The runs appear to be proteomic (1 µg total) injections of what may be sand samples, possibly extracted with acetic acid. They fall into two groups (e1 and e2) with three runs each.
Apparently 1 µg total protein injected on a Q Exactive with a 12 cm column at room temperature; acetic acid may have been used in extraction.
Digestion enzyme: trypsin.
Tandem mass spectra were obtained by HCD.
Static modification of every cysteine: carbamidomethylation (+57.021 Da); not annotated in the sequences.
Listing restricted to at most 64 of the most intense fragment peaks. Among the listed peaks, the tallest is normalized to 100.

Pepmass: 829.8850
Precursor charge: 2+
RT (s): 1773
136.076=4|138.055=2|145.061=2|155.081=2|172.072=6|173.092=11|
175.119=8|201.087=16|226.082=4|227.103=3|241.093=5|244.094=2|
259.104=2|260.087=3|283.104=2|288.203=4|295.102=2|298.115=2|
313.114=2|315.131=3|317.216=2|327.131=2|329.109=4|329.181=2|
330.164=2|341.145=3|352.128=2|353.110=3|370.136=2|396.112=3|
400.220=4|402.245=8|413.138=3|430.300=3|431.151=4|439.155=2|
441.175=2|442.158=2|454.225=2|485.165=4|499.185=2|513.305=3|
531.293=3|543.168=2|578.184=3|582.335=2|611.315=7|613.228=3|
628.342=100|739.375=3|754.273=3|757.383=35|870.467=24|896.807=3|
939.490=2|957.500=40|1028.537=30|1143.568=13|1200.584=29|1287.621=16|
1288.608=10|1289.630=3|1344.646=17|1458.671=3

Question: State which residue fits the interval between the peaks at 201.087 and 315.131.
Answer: The distance between the peaks is 114.044, which fits the residue mass of asparagine (N), 114.043.

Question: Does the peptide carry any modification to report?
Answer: Nope.

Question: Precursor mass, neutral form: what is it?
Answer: 1657.755 Da, the result of (m/z minus 1.00728) times 2.

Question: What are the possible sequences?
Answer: AENGSGDASLEPENLR (very high, 99%)

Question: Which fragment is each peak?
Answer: 175.119 y1+, 288.203 y2+, 402.245 y3+, 531.293 y4+, 628.342 y5+, 757.383 y6+, 870.467 y7+, 957.500 y8+, 1028.537 y9+, 1143.568 y10+, 1200.584 y11+, 1287.621 y12+, 1344.646 y13+, 1458.671 y14+, 201.087 b2+, 315.131 b3+, 611.315 y5-NH3+, 739.375 y6-H2O+, 939.490 y8-H2O+, 441.175 b5-H2O+, 442.158 b5-NH3+, 613.228 b7-H2O+, 173.092 a2+, 145.061 internal-GS, 172.072 internal-NG, 226.082 internal-EN-H2O, 227.103 internal-EP, 241.093 internal-NGS-H2O, 244.094 internal-EN, 259.104 internal-NGS, 260.087 internal-SGD, 330.164 internal-SLE, 341.145 internal-PEN

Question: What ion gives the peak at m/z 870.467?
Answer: mz=870.467; ion=y7+; description=the last 7 residues (LEPENLR), charge 1+

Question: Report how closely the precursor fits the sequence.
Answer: The m/z calculates to 829.8845, so the error is +0.7 ppm.